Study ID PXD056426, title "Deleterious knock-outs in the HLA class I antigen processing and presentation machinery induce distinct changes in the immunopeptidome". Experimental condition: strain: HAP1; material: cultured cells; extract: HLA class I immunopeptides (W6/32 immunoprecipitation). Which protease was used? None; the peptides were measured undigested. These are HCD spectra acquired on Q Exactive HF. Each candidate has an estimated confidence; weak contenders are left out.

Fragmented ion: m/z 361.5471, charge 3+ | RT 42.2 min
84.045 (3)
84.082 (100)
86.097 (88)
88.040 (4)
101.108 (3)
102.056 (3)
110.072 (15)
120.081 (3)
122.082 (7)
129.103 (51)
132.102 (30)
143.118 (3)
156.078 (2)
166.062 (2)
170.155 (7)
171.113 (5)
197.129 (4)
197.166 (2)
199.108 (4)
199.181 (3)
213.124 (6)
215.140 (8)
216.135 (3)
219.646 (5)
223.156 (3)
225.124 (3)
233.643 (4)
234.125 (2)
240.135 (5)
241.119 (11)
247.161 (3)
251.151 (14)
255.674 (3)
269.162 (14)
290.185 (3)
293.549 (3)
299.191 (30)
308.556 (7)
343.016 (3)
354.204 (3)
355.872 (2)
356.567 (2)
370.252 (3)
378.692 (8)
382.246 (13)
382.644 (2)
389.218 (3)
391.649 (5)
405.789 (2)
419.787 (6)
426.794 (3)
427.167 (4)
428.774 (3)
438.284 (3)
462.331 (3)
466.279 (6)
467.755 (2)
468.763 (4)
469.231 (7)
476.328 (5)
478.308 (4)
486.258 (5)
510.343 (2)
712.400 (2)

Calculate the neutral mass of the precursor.
The value is 1081.619 Da, the product of (m/z − 1.00728) and 3.

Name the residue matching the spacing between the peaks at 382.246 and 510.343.
Gap: 128.097 | Match: lysine (K) | Residue mass: 128.095

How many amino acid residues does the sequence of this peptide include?
Length: 9 residues.

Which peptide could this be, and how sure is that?
KELDSKLHL
How sure: almost certain, 99%

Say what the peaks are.
84.045 = imm E-H2O; 84.082 = imm K-NH3; 86.097 = imm L/I; 88.040 = imm D; 101.108 = a(1); 102.056 = imm E; 110.072 = imm H; 132.102 = y(1); 216.135 = SK internal; 240.135 = b(2)-H2O; 241.119 = b(2)-NH3; 247.161 = y(4)-NH3++; 251.151 = y(2)-H2O; 255.674 = y(4)++; 269.162 = y(2); 290.185 = y(5)-H2O++; 299.191 = y(5)++; 354.204 = b(3)-NH3; 355.872 = prec-NH3+++; 382.246 = y(3); 466.279 = SKLH internal; 467.755 = b(8)-NH3++; 468.763 = y(8)-H2O++; 469.231 = b(4)-NH3; 486.258 = b(4); 510.343 = y(4); 712.400 = y(6)

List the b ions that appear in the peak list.
b4.

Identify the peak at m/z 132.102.
The signal at m/z 132.102 is annotated y(1): the last residue (L), charge 1+.

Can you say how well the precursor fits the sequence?
Calculated m/z 361.5450 implies an error of +5.8 ppm.